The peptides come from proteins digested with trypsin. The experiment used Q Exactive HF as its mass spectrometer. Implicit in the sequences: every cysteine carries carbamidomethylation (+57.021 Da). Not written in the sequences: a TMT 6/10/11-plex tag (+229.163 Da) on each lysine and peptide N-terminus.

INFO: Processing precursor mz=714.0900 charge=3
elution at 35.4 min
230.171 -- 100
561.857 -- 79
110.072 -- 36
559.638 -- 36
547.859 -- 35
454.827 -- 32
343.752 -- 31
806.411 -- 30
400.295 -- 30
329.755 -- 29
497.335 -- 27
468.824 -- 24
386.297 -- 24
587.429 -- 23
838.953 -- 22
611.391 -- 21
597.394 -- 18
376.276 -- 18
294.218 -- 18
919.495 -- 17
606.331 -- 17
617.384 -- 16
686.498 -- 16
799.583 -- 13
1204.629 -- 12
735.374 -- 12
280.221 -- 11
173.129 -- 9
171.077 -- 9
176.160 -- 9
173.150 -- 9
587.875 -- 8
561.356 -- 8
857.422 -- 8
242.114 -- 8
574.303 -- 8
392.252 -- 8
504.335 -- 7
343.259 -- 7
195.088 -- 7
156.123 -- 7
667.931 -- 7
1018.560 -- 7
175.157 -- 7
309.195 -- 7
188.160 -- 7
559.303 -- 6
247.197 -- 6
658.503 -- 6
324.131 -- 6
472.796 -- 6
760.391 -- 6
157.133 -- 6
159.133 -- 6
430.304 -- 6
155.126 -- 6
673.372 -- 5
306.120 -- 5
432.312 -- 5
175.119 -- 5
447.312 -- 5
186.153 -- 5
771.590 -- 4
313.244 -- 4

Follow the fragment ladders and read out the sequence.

Precursor neutral mass is 2139.248 Da (m/z 714.0900, charge state 3+).

Take water plus a proton (19.018) as the start and read the y series from the C-terminus:
y ion 606.331: +587.313 = an unassigned stretch
y ion 735.374: +129.043 = E
y ion 806.411: +71.037 = A
y ion 919.495: +113.084 = L/I
y ion 1018.560: +99.065 = V
y ion 1204.629: +186.069 = a gap, perhaps W, or A + D, or E + G
Difference between MH+ and the last y ion: 935.63 = an unassigned stretch

Beginning at a proton (1.007), read the b ions from the N-terminus:
b1 587.429: +586.422 = K(+229.16) with the terminal +229.16
b2 686.498: +99.069 = V
b3 799.583: +113.085 = L/I

From b 799.583, y 1204.629 and the neutral mass: 137.05 = H

Result: KVLH<gap 186.069>VLAE<gap 587.313>, incomplete where a mass is shown. Each L may be isoleucine.

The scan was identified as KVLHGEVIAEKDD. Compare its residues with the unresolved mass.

186.069 Da is GE, whose residues add up to 186.064.
587.313 Da is K(+229.16)DD, whose residues add up to 587.312.
The whole peptide comes to 2139.251 Da, against 2139.248 measured.

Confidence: 0.90
Explained peaks: {"imm H": 110.072, "HG internal": 195.088, "tag ion": 230.171, "b1²⁺": 294.218, "HGE-H2O internal": 306.120, "HGE internal": 324.131, "b2²⁺": 343.752, "b3²⁺": 400.295, "b4²⁺": 468.824, "b5²⁺": 497.335, "b6²⁺": 561.857, "y8²⁺": 574.303, "b1": 587.429, "y3": 606.331, "b7²⁺": 611.391, "a2": 658.503, "b8²⁺": 667.931, "AEKD internal": 673.372, "b2": 686.498, "y4": 735.374, "a3": 771.590, "b3": 799.583, "y5": 806.411, "y6": 919.495, "y7": 1018.560, "y9": 1204.629}